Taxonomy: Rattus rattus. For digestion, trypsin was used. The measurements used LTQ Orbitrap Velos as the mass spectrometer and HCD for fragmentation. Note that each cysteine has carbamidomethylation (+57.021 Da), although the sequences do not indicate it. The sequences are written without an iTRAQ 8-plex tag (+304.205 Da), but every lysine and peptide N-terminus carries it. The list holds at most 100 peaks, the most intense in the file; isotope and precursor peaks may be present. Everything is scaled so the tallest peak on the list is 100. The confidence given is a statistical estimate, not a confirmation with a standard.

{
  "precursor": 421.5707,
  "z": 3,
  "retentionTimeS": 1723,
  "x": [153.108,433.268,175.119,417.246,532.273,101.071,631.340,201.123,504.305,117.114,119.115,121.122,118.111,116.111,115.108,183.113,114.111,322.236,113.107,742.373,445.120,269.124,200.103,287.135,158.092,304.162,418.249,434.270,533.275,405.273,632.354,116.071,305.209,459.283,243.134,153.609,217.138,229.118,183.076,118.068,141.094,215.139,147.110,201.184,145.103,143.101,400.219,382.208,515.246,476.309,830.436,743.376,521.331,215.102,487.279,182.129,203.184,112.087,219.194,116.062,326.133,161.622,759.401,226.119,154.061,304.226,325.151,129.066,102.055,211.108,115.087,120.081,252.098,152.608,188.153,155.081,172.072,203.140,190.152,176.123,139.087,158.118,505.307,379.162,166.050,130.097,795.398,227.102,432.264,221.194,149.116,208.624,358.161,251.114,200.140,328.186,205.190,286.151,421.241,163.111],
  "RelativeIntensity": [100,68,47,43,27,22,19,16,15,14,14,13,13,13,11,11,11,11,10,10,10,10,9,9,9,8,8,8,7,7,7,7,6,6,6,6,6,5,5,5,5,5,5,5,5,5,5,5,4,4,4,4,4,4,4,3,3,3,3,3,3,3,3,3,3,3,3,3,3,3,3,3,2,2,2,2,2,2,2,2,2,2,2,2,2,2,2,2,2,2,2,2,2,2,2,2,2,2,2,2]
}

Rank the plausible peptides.
QAQVDLER
Match confidence: 0.99

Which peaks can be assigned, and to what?
175.119 [y1 +R] | 304.162 [y2 +E] | 417.246 [y3 +L] | 532.273 [y4 +D] | 631.340 [y5 +V] | 759.401 [y6 +Q] | 830.436 [y7 +A] | 433.268 [b1 +Q] | 504.305 [b2 +A] | 158.092 [y1-NH3] | 286.151 [y2-H2O] | 287.135 [y2-NH3] | 400.219 [y3-NH3] | 515.246 [y4-NH3] | 742.373 [y6-NH3] | 487.279 [b2-NH3] | 405.273 [a1] | 476.309 [a2] | 200.103 [internal AQ] | 201.123 [internal DL-CO] | 215.102 [internal VD] | 215.139 [internal LE-CO] | 229.118 [internal DL] | 243.134 [internal LE] | 328.186 [internal VDL] | 358.161 [internal DLE] | 101.071 [immonium Q] | 102.055 [immonium E] | 112.087 [immonium R-NH3] | 305.209 [tag ion] | 113.107 [reporter ion] | 114.111 [reporter ion] | 115.108 [reporter ion] | 116.111 [reporter ion] | 117.114 [reporter ion] | 118.111 [reporter ion] | 119.115 [reporter ion] | 121.122 [reporter ion] | 176.123 [y1 M+1] | 418.249 [y3 M+1] | 434.270 [b1 M+1] | 505.307 [b2 M+1] | 533.275 [y4 M+1] | 632.354 [y5 M+1] | 743.376 [y6-NH3 M+1]

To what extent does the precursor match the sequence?
By calculation the m/z is 421.5717, which means an error of -2.4 ppm.

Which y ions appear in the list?
y1, y2, y3, y4, y5, y6 and y7.

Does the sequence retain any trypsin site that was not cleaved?
No, none.

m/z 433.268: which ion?
Ion b1 is the peak at m/z 433.268: the first residue (Q), charge 1+.